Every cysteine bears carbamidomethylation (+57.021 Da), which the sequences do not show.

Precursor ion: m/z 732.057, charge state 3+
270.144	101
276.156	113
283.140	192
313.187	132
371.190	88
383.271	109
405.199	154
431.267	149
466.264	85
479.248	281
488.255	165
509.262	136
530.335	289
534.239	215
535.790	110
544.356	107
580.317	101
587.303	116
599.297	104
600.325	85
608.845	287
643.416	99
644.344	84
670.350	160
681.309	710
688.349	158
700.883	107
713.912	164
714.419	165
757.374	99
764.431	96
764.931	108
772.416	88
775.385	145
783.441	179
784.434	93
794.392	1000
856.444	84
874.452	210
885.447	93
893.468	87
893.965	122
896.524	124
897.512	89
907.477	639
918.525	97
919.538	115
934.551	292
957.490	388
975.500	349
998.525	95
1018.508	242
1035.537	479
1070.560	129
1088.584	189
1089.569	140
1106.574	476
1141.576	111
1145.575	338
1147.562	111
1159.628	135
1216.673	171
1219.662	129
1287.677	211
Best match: TKEDLTSVTLAQIIFEEEK (confidence 99%)
Calculated mass: 2193.1416 Da | Share of listed intensity explained: 60% | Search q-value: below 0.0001 | Source protein: Transcriptional regulator (MXAN_5814, Q1D072) | Position in protein: 56-74 | Precursor neutral mass: 2193.149 Da
Peak annotations:
mz,ion
276.156,y2
313.187,int(LAQ)
405.199,y3
479.248,b9-H2O++
488.255,b9++
509.262,y8-H2O++
534.239,y4
535.790,b10-H2O++
580.317,b11++
587.303,b5
644.344,b12++
681.309,y5
688.349,b6
700.883,b13++
757.374,b7-H2O
775.385,b7
794.392,y6
856.444,b8-H2O
874.452,b8
907.477,y7
957.490,b9-H2O
975.500,b9
1018.508,y8-NH3
1035.537,y8
1088.584,b10
1106.574,y9
1159.628,b11
1219.662,y10
1287.677,b12

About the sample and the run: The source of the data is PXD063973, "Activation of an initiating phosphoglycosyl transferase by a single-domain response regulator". Species of origin: Myxococcus xanthus DK 1622. Conditions of this sample: strain: DK1622 background; material: cells. Enzyme used for proteolysis: trypsin. Setup: Orbitrap Exploris 480, HCD.